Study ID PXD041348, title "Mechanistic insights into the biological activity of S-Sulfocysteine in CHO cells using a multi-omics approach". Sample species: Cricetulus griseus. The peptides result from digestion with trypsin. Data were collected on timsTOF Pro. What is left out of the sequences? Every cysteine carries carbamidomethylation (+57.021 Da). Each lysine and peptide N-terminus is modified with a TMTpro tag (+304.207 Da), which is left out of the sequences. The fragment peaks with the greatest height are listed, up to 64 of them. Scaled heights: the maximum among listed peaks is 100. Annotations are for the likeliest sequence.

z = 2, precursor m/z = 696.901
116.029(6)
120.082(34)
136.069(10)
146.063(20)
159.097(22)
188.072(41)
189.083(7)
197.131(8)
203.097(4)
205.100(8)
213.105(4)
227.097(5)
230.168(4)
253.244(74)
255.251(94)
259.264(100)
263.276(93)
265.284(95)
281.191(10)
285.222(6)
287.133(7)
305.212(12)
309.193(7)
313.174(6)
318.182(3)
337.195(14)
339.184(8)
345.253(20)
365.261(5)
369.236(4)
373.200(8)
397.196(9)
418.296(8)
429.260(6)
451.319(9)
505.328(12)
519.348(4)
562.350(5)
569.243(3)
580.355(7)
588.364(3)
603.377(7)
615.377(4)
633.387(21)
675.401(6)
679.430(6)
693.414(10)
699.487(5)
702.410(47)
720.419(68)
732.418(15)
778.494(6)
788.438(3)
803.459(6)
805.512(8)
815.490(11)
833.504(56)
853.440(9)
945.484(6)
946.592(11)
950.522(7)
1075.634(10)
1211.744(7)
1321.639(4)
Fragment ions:
y1 205.100
y2 318.182
b1 418.296
b2 505.328
b3 633.387
b4 720.419
b5 833.504
b6 946.592
b7 1075.634
b3-H2O 615.377
b4-H2O 702.410
b5-H2O 815.490
a5 805.512
cleaved tag 305.212
Top hit: LSQSLLELW (90%)
Chemical formula: C59[13C]7H106N12[15N]2O18
Monoisotopic mass: 1391.7985 Da
Bond coverage: 8 of 8
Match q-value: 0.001
Measured neutral mass: 1391.787 Da
Specificity: one end was not made by the enzyme
Order not fixed by the main ion series: none